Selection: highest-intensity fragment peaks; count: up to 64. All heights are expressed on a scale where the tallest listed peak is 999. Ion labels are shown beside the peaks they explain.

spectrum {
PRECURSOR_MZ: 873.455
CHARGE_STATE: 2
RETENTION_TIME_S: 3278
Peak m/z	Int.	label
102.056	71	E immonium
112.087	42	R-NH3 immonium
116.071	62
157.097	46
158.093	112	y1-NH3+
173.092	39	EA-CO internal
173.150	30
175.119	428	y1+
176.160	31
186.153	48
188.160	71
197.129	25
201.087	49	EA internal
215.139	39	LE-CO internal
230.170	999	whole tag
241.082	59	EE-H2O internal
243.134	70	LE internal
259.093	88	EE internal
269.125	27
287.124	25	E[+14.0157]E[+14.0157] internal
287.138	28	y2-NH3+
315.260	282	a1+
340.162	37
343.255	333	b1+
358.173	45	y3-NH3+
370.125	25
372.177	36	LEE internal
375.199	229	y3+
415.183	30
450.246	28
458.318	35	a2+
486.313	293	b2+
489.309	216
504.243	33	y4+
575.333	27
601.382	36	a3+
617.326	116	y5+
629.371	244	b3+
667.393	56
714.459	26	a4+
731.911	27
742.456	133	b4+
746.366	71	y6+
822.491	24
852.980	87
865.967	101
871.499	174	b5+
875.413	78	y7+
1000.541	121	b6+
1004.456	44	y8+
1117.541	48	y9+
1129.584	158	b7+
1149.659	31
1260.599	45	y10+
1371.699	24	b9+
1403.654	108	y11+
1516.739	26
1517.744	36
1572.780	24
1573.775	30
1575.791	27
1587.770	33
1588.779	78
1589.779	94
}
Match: [+229.1629]-IE[+14.0157]E[+14.0157]LEEEIEAER
Certainty: 45%
Other candidates: [+229.1629]-IE[+14.0157]E[+14.0157]LEEELEAER [45%]
The I/L forms fit the peaks equally well.
Precursor neutral mass: 1744.895 Da

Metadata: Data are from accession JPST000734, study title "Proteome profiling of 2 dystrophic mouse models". Organism(s): Mus musculus. Digestion: trypsin. Precursors were fragmented using HCD; instrument: Q Exactive.